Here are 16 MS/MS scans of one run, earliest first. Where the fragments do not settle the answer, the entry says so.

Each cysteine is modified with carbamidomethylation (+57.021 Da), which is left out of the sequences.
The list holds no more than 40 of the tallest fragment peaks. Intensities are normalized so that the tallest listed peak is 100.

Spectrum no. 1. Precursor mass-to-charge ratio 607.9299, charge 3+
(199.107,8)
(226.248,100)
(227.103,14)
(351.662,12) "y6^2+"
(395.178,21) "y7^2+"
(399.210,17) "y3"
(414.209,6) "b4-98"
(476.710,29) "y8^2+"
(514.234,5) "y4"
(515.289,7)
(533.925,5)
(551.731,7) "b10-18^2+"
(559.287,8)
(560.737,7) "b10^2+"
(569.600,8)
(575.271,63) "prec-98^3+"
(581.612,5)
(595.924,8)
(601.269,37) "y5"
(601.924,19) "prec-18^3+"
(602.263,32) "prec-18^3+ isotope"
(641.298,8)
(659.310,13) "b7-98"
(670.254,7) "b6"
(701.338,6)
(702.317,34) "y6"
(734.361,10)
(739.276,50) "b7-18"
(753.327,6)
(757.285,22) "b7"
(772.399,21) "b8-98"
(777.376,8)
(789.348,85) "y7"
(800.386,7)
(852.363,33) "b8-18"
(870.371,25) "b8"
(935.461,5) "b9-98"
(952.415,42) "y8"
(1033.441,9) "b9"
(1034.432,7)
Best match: RTSS[+79.9663]SASLYSTSDHSR
Confidence in the match: very low
Other contenders: RTS[+79.9663]SSASLYSTSDHSR, very low; RTSSS[+79.9663]ASLYSTSDHSR, very low; RT[+79.9663]SSSASLYSTSDHSR, very low

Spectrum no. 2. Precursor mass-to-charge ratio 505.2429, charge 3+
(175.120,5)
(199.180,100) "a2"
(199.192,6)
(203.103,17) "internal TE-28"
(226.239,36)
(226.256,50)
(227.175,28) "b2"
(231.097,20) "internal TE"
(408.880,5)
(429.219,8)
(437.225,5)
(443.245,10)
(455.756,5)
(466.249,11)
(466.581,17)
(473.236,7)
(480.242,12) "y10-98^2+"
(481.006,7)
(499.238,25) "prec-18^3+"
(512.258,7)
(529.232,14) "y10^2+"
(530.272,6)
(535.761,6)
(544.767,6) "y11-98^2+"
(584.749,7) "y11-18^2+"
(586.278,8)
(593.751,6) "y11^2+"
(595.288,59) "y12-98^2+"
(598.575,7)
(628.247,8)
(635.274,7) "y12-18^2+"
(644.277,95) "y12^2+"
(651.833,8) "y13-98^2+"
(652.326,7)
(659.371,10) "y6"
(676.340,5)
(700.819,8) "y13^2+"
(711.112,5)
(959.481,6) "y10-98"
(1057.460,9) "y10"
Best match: LITESSGS[+79.9663]PSKAEK
Confidence in the match: low
Other contenders: LITESS[+79.9663]GSPSKAEK, very low; LITES[+79.9663]SGSPSKAEK, very low

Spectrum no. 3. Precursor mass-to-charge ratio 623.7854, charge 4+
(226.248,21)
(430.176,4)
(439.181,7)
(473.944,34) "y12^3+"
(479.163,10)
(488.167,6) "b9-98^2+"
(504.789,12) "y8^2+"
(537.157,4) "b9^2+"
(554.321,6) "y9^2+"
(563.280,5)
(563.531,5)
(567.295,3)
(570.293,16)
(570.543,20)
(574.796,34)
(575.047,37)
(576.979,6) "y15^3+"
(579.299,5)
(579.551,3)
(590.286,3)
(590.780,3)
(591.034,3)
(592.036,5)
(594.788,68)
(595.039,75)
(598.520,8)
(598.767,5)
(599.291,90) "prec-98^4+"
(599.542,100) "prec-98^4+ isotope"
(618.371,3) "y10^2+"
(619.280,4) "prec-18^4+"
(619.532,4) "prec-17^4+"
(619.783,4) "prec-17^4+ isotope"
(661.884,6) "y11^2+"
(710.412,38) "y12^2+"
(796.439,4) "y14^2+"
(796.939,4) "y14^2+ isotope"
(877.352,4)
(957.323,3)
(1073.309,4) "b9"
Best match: GS[+79.9663]SRS[+79.9663]EHGDPSKVPLNQRPQR
Confidence in the match: very low
Other contenders: GSS[+79.9663]RS[+79.9663]EHGDPSKVPLNQRPQR, very low; GS[+79.9663]S[+79.9663]RSEHGDPSKVPLNQRPQR, very low

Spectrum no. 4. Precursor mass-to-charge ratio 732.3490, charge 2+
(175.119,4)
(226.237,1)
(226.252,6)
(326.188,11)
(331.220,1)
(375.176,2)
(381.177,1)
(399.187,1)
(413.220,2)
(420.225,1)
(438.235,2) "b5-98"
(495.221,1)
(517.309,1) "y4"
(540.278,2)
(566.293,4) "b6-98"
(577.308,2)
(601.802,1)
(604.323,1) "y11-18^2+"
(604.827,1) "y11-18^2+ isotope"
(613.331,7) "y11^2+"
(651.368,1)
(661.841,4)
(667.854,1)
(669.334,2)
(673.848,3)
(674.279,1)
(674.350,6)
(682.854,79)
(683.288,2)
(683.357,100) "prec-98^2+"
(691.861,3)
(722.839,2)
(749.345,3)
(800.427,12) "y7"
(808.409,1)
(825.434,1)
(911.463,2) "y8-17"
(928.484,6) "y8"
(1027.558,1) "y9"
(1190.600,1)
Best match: AS[+79.9663]PTVQPADVDRK
Confidence in the match: fairly high
Modified residues: phosphorylation on S2
Error: +1.2 ppm
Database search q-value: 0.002

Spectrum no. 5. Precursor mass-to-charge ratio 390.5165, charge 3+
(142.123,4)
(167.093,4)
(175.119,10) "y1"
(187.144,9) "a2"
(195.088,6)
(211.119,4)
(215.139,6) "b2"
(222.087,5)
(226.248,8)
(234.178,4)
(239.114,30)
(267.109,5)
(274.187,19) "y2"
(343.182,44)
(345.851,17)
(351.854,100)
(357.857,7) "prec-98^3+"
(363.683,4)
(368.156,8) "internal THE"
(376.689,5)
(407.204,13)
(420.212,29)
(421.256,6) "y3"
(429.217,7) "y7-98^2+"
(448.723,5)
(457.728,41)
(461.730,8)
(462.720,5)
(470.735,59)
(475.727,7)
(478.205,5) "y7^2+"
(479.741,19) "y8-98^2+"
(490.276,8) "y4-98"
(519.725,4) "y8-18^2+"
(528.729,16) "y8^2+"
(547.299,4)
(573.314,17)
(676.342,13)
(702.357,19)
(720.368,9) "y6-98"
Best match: LTHETS[+79.9663]FVR
Confidence in the match: medium
Other contenders: LTHET[+79.9663]SFVR, very low

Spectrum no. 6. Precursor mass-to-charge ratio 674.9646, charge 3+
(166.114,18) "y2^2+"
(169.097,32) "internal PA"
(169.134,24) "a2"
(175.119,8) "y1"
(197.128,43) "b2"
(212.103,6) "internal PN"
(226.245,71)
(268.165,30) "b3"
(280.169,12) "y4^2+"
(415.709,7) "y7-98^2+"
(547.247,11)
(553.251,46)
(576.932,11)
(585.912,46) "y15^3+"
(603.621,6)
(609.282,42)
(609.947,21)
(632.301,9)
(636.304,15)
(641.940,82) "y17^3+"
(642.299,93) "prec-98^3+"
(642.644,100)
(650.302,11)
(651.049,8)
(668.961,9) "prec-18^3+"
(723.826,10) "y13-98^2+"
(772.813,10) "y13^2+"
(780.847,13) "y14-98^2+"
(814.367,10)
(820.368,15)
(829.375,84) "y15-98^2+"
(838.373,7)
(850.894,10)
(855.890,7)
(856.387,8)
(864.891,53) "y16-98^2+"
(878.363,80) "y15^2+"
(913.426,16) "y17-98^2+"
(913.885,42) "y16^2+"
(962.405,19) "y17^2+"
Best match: VPAPNGETAEES[+79.9663]SDVERR
Confidence in the match: low
Other contenders: VPAPNGETAEESS[+79.9663]DVERR, low

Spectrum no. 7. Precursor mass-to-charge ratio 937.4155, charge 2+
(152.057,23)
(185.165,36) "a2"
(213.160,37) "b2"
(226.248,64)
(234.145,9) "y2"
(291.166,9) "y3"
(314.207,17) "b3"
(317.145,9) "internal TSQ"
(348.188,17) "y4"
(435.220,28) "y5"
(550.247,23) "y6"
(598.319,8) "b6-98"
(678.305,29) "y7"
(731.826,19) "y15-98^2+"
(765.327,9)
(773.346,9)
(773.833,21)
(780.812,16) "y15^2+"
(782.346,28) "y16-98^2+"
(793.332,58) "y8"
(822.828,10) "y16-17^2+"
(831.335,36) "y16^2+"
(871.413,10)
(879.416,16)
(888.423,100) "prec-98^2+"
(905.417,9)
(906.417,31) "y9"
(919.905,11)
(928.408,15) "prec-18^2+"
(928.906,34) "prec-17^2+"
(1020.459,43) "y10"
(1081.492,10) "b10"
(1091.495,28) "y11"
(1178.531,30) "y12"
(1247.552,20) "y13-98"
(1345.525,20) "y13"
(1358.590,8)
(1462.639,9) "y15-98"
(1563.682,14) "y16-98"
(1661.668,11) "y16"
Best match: LVTSQS[+79.9663]SANLDQDSGGSK
Confidence in the match: high
Modified residues: phosphorylation on S6
Error: +3.3 ppm
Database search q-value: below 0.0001

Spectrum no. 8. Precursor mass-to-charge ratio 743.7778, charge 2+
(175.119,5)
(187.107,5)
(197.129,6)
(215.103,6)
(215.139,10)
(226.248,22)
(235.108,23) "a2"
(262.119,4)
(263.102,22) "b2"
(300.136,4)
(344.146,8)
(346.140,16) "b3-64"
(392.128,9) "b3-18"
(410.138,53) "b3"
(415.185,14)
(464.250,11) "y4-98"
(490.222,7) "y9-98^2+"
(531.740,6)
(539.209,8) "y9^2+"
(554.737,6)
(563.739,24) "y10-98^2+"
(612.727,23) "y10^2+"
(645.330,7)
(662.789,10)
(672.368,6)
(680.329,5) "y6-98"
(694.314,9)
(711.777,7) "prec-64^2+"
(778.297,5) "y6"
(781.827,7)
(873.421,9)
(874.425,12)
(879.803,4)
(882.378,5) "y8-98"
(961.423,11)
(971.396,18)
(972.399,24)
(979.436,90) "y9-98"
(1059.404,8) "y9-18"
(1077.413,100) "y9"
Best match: DFM[+15.9949]PSDTDFST[+79.9663]K
Confidence in the match: low
Other contenders: DFM[+15.9949]PSDTDFS[+79.9663]TK, very low

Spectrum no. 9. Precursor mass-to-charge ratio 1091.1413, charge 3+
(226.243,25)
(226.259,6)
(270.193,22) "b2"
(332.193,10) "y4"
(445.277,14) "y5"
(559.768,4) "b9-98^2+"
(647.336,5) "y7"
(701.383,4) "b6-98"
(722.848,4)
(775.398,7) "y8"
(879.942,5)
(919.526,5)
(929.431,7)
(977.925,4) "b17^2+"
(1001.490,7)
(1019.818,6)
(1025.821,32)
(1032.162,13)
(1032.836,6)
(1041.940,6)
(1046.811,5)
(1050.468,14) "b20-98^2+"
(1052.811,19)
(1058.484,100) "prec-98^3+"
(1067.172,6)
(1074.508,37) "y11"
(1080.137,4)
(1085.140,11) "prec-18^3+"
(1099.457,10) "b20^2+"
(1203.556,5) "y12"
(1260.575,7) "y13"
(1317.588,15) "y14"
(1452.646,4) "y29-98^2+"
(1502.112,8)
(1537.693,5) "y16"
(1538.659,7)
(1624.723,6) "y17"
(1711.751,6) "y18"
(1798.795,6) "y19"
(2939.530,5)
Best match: RLPS[+79.9663]QHHLS[+79.9663]GSLSSSGYGGEPSDQSDIGGAK
Confidence in the match: medium
Other contenders: RLPS[+79.9663]QHHLSGS[+79.9663]LSSSGYGGEPSDQSDIGGAK, very low

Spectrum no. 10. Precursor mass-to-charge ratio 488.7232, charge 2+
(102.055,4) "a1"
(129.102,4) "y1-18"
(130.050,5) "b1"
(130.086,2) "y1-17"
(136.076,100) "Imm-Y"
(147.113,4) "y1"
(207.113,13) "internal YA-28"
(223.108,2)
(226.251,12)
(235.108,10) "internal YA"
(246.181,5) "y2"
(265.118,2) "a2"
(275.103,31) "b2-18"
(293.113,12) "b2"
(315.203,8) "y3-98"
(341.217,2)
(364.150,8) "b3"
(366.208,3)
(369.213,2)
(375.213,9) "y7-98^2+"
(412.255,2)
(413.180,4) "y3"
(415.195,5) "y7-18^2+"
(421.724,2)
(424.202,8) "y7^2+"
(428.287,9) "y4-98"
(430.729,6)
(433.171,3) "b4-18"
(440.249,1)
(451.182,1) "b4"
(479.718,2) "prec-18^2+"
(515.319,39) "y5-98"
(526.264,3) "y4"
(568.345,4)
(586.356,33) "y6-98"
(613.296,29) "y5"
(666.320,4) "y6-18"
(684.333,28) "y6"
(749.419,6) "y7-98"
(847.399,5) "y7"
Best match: [+42.0106]-SYASLS[+79.9663]VK
Confidence in the match: high
Modified residues: acetylation on the N-terminus and phosphorylation on S6
Error: +0.4 ppm
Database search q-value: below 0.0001

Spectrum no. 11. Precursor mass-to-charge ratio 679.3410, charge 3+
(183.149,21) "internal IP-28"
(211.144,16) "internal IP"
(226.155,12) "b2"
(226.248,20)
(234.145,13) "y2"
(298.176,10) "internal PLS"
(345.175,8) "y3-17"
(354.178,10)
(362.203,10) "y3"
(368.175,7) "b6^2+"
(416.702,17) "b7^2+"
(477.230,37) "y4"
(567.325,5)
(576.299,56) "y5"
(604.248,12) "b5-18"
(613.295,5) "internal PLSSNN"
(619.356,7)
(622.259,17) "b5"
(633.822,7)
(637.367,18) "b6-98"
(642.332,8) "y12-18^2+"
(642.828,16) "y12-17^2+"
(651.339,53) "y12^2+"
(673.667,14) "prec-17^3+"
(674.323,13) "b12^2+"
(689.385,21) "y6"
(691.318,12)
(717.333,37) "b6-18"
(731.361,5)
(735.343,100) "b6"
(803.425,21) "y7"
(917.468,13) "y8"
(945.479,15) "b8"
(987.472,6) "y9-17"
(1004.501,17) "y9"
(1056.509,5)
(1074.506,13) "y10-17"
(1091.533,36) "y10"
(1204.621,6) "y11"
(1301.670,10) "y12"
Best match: KPS[+79.9663]QTIPLSSNNLVDQSK
Confidence in the match: high
Modified residues: phosphorylation on S3
Error: +1.2 ppm
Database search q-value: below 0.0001

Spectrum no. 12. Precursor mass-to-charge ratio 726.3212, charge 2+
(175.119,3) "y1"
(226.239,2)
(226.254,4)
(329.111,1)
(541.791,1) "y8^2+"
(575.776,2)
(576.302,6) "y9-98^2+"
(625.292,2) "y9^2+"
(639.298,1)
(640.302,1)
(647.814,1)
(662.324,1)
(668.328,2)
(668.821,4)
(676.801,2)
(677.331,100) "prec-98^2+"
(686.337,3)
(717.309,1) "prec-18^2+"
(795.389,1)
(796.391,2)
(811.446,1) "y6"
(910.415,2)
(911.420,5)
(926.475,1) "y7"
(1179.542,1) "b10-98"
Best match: SDS[+79.9663]RDLYNFVR
Confidence in the match: high
Modified residues: phosphorylation on S3
Error: +2.5 ppm
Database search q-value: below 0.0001

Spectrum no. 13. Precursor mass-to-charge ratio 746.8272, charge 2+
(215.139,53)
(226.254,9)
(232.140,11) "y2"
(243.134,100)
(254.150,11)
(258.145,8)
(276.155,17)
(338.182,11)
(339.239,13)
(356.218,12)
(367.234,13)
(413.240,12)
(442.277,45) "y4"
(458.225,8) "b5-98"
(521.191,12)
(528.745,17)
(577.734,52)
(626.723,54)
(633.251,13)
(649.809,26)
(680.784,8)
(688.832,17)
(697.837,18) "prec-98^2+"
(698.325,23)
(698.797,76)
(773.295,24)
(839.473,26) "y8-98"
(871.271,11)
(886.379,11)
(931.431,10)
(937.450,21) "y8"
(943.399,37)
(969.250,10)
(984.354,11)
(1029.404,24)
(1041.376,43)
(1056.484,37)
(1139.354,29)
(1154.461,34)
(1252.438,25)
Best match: TSSS[+79.9663]ISQS[+79.9663]LPLGR
Confidence in the match: very low
Other contenders: TSS[+79.9663]SISQS[+79.9663]LPLGR, very low; TS[+79.9663]SSISQS[+79.9663]LPLGR, very low; T[+79.9663]SSSISQS[+79.9663]LPLGR, very low

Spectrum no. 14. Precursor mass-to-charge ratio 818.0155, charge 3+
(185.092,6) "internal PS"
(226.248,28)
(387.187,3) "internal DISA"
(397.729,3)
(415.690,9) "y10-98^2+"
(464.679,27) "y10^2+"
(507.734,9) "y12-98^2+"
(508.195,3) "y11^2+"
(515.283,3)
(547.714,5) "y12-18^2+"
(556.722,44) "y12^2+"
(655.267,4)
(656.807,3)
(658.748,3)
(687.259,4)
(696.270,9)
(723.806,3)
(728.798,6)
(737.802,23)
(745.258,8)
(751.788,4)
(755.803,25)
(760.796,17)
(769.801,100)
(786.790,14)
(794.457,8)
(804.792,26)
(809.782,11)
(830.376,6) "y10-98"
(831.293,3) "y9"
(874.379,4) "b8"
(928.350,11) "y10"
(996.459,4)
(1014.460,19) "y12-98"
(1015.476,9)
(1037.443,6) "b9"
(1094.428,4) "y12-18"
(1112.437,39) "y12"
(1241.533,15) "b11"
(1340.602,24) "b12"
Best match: DKDDISAEYFGVPSPSGSGSS[+79.9663]GGR
Confidence in the match: very low
Other contenders: DKDDISAEYFGVPSPSGSGS[+79.9663]SGGR, very low; DKDDISAEYFGVPSPSGS[+79.9663]GSSGGR, very low; DKDDISAEYFGVPSPS[+79.9663]GSGSSGGR, very low

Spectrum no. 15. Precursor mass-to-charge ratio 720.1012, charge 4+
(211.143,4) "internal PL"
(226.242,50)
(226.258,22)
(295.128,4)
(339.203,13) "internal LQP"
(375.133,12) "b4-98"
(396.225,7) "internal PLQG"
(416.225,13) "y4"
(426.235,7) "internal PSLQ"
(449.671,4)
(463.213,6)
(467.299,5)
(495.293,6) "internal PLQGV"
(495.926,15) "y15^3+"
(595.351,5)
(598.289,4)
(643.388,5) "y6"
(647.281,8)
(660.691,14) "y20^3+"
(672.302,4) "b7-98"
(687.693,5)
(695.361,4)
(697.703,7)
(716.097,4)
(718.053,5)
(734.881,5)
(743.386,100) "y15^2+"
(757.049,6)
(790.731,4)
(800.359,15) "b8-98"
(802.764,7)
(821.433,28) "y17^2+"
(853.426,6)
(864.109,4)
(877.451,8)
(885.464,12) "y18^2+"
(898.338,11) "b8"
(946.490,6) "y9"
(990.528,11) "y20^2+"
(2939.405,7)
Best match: S[+79.9663]M[+15.9949]SAPSLQPLQGVPSGGLQSSEVKPSGR
Confidence in the match: very low
Other contenders: SM[+15.9949]S[+79.9663]APSLQPLQGVPSGGLQSSEVKPSGR, very low; SM[+15.9949]SAPS[+79.9663]LQPLQGVPSGGLQSSEVKPSGR, very low

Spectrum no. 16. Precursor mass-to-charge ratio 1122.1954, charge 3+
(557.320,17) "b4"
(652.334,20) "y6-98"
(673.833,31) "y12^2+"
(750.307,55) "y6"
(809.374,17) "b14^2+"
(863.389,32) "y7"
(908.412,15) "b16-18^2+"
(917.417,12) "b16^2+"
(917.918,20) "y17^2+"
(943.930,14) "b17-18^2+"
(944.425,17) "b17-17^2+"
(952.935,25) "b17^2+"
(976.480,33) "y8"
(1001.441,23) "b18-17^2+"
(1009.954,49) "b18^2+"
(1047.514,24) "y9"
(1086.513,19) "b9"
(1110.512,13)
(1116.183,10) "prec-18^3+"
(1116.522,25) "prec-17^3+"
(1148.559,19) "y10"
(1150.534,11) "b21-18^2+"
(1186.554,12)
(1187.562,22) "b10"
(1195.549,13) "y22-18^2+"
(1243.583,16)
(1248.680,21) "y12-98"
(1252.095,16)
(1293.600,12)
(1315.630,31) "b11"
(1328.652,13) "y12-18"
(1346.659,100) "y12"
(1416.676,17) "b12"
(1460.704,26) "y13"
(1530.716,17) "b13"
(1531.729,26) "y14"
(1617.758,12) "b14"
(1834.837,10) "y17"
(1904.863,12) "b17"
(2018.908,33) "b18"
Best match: IWTRPSESETQTNSSEANPTTALLSTS[+79.9663]FTK
Confidence in the match: low
Other contenders: IWTRPSESETQTNSSEANPTTALLSTSFT[+79.9663]K, very low; IWTRPSESETQTNSSEANPTTALLST[+79.9663]SFTK, very low; IWTRPSESETQTNSSEANPTTALLS[+79.9663]TSFTK, very low

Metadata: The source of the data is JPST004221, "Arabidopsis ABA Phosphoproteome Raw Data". Source species: Arabidopsis thaliana. Sample details: strain: Col-0; genotype: wild type; material: root; treatment: abscisic acid (ABA); dose: 50 µM; time: 0 min; extract: phosphopeptide enrichment (HAMMOC). enzyme=trypsin. Note that the data were acquired on Q Exactive with HCD fragmentation.